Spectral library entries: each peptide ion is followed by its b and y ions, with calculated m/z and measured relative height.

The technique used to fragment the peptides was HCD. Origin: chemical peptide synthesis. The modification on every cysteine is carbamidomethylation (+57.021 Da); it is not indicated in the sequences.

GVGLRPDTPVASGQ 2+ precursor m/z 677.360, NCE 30
147.076 91 y(1)
204.098 100 y(2)
291.130 55 y(3)
362.167 32 y(4)
447.246 25 b(9)++
483.304 23 b(5)
532.298 12 b(11)++
558.288 27 y(6)
659.336 11 y(7)
695.383 25 b(7)
796.431 52 b(8)
871.416 8 y(9)
992.552 92 b(10)
1063.589 100 b(11)
1150.621 48 b(12)
1197.622 10 y(12)
1207.643 30 b(13)

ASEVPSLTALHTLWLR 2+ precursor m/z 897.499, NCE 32
159.076 6 b(2)
175.119 6 y(1)
288.119 35 b(3)
387.187 4 b(4)
474.282 6 y(3)
555.825 2 y(9)++
587.366 4 y(4)
612.367 4 y(10)++
655.883 5 y(11)++
688.414 9 y(5)
704.409 48 y(12)++
753.943 5 y(13)++
825.473 21 y(6)
938.557 11 y(7)
1009.594 13 y(8)
1110.642 26 y(9)
1223.726 4 y(10)
1310.758 10 y(11)
1407.811 100 y(12)
1506.879 3 y(13)

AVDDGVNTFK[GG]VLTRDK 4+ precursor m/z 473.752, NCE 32
147.113 11 y(1)
171.113 40 b(2)
262.140 6 y(2)
286.140 3 b(3)
316.690 4 y(5)++
401.167 2 b(4)
418.241 11 y(3)
458.188 11 b(5)
487.293 26 y(7)++
519.289 45 y(4)
560.827 43 y(8)++
611.351 44 y(9)++
632.373 70 y(5)
668.373 100 y(10)++
687.357 3 b(12)++
717.907 13 y(11)++
731.441 61 y(6)
746.418 51 y(12)++
803.931 11 y(13)++
861.444 11 y(14)++
973.579 23 y(7)
1120.647 13 y(8)
1221.695 4 y(9)
1335.738 4 y(10)

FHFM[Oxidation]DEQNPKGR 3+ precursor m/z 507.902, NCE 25
229.148 7 y(4)++
232.140 3 y(2)
285.135 46 b(2)
286.169 2 y(5)++
350.198 4 y(6)++
360.235 2 y(3)
414.720 9 y(7)++
432.203 7 b(3)
457.288 13 y(4)
472.233 4 y(8)++
545.751 14 y(9)++
571.331 6 y(5)
619.285 100 y(10)++
687.815 2 y(11)++
694.265 6 b(5)
699.390 2 y(6)
823.308 5 b(6)
943.459 4 y(8)
951.367 2 b(7)
1065.409 2 b(8)